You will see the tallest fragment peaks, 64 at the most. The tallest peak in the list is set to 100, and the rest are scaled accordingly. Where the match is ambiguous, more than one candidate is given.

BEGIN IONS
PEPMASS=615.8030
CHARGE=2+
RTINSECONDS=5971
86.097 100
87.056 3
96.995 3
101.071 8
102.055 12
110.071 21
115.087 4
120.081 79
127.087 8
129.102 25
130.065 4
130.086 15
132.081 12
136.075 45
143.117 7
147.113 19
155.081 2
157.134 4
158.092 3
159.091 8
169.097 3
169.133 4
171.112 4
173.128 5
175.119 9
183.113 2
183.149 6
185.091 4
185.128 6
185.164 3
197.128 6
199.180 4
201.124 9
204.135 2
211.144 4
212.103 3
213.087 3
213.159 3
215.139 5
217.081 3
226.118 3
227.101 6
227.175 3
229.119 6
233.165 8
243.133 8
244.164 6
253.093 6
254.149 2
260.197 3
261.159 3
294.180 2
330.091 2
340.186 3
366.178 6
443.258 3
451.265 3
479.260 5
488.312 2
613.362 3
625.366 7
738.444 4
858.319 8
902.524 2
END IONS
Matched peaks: {"147.113": "y1+", "260.197": "y2+", "217.081": "b2+", "858.319": "b7+", "129.102": "y1-H2O+", "130.086": "y1-NH3+", "366.178": "HDL internal", "86.097": "immonium L/I", "102.055": "immonium E", "110.071": "immonium H"}
Sequence: TDEHDLM[+15.9949]LLK
Confidence in the match: good, 90%
Formula: C52H87N13O19S
Theoretical neutral mass: 1229.5962 Da
Mass error: -3.9 ppm
Protein match: Kallikrein-10 (KLK10, O43240)
Taxon: Homo sapiens
Precursor neutral mass: 1229.591 Da
Residues whose order the peaks leave open: T1-D2, E3-M7

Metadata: Biological source: Homo sapiens. Cells lysed in urea/thiourea/CHAPS buffer, proteins stacked in acrylamide gel, in-gel trypsin digestion; label-free LC-MS on Ultimate 3000 RSLC with 2 h gradient and Q Exactive Plus, data-dependent top10; MaxQuant LFQ. The sample: strain: VM-CUB-1; material: cultured cells; genotype: empty vector control; health: urothelial carcinoma; medium: DMEM GlutaMAX with 10% fetal calf serum. Cleavage enzyme: trypsin. Note that fragmentation was by HCD.